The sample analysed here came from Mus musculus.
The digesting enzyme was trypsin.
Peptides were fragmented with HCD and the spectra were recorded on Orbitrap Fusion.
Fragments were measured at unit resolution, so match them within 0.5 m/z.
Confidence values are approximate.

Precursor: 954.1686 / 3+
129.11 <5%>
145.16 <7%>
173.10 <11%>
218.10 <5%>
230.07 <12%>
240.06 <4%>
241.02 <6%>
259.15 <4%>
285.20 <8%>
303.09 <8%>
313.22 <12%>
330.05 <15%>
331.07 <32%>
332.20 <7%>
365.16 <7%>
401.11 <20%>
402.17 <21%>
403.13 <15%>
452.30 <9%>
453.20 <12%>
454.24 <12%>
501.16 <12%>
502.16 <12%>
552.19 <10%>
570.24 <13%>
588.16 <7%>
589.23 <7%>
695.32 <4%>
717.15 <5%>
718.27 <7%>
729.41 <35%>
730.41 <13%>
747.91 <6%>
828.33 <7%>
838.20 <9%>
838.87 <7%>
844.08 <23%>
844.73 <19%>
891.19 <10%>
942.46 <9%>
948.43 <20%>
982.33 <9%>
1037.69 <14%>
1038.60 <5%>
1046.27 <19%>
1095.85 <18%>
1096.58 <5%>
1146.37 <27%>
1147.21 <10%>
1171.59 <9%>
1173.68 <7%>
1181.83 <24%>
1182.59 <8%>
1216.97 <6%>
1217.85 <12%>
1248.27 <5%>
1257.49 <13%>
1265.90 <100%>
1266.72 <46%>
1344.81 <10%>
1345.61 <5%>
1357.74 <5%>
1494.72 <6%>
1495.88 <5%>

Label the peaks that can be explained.
  729.41 y6
  365.16 y6²⁺
  828.33 y7 +V
  1171.59 y10 +QQS
  1357.74 y12 +SV
  1494.72 y13 +H
  747.91 y13²⁺
  982.33 y17²⁺
  1046.27 y18²⁺ +Q
  1095.85 y19²⁺ +V
  1146.37 y20²⁺ +T
  1181.83 y21²⁺ +A
  1216.97 y22²⁺ +A
  1265.90 y23²⁺ +P
  1344.81 y25²⁺ +GT
  173.10 b2 +TA
  230.07 b3 +G
  331.07 b4 +T
  570.24 b7 +PAA
  313.22 b4-H2O
  552.19 b7-H2O
  145.16 a2
  303.09 a4
  948.43 precursor-H2O³⁺
  730.41 y6 M+1
  1495.88 y13 M+1

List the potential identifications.
TAGTPAATVQQLQVHSVQQSVPVTQER
Probability correct: 99%